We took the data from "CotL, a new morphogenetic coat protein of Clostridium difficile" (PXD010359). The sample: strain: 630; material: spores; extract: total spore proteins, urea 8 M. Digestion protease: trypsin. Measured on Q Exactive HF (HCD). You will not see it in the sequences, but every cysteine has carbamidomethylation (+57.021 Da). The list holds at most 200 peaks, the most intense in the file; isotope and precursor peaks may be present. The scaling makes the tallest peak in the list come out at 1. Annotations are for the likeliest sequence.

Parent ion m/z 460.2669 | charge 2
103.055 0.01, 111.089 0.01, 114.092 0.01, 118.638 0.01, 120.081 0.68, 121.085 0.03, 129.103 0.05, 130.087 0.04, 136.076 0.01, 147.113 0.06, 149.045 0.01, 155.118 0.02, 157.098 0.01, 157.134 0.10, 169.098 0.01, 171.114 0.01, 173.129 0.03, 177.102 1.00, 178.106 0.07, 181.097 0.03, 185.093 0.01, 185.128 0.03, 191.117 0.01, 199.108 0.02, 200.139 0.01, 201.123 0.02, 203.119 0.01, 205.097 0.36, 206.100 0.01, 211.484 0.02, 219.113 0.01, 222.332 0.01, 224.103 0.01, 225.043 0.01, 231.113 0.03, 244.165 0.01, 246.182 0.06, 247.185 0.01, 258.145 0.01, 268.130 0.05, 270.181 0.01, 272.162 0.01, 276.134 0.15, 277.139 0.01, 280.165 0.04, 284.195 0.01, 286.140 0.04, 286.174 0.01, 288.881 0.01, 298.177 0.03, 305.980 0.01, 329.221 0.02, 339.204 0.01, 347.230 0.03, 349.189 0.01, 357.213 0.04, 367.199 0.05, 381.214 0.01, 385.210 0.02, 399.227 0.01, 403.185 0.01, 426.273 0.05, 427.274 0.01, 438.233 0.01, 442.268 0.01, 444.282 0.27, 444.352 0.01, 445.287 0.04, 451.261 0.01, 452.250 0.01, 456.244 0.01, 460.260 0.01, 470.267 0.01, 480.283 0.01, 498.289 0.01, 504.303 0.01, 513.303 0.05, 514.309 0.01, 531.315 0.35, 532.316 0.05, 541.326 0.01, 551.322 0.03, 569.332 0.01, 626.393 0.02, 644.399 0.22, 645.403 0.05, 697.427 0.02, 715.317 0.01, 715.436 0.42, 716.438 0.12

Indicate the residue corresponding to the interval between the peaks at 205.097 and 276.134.
A difference of 71.037 is observed; it matches alanine (A), residue mass 71.037.

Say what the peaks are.
mz,ion
147.113,y1
246.182,y2
347.230,y3
444.282,y4
531.315,y5
644.399,y6
715.436,y7
205.097,b2
276.134,b3
129.103,y1-H2O
130.087,y1-NH3
329.221,y3-H2O
426.273,y4-H2O
513.303,y5-H2O
626.393,y6-H2O
697.427,y7-H2O
177.102,a2
451.261,precursor-H2O++
157.098,int. SP-CO
157.134,int. AI-CO
171.114,int. PT-CO
173.129,int. IS-CO
181.097,int. PT-H2O
185.093,int. SP
185.128,int. AI
191.117,int. FA-CO
199.108,int. PT
201.123,int. IS
219.113,int. FA
268.130,int. SPT-H2O
272.162,int. AIS
280.165,int. ISP-H2O
286.140,int. SPT
298.177,int. ISP
385.210,int. SPTV
399.227,int. ISPT
120.081,immonium F
121.085,immonium F 13C
178.106,a2 13C
206.100,b2 13C
247.185,y2 13C
277.139,b3 13C
427.274,y4-H2O 13C
445.287,y4 13C
514.309,y5-H2O 13C
532.316,y5 13C
645.403,y6 13C
716.438,y7 13C

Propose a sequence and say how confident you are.
GFAISPTVK [high]

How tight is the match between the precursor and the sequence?
That is an error of +1.9 ppm, since the calculated m/z is 460.2660.